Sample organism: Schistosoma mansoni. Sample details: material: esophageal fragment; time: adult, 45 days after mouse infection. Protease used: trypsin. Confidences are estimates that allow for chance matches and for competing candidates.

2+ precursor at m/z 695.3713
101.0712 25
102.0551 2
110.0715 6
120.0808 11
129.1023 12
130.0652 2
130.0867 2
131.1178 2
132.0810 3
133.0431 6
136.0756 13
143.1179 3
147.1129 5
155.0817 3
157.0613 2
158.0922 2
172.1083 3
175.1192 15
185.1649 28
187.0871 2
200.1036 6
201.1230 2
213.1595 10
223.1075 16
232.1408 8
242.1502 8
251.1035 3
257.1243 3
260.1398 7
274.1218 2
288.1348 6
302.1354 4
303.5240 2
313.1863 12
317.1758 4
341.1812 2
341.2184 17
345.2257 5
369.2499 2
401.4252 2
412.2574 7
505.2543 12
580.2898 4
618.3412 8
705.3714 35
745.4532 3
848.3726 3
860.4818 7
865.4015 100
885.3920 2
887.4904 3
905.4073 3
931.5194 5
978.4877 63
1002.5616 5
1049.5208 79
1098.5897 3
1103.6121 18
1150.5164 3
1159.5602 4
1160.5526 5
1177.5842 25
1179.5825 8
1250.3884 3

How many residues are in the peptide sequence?
Its length is 12 residues.

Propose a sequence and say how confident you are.
1. VLQALC[+57.0215]SLC[+57.0215]LGR: 0.99

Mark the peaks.
immonium Q 101.07
immonium C(cam) 133.04
y1-NH3 158.09
internal QA-CO 172.11
y1 175.12
a2 185.16
internal QA 200.10
internal SL 201.12
b2 213.16
y2 232.14
internal LQ 242.15
internal LC[+57.0215] 274.12
internal LQA 313.19
b3 341.22
y3 345.23
b4 412.26
y4 505.25
y10-H2O^2+ 580.29
y5 618.34
y6 705.37
y7-NH3 848.37
y7 865.40
y8 978.49
y9 1049.52
y10-H2O 1159.56
y10-NH3 1160.55
y10 1177.58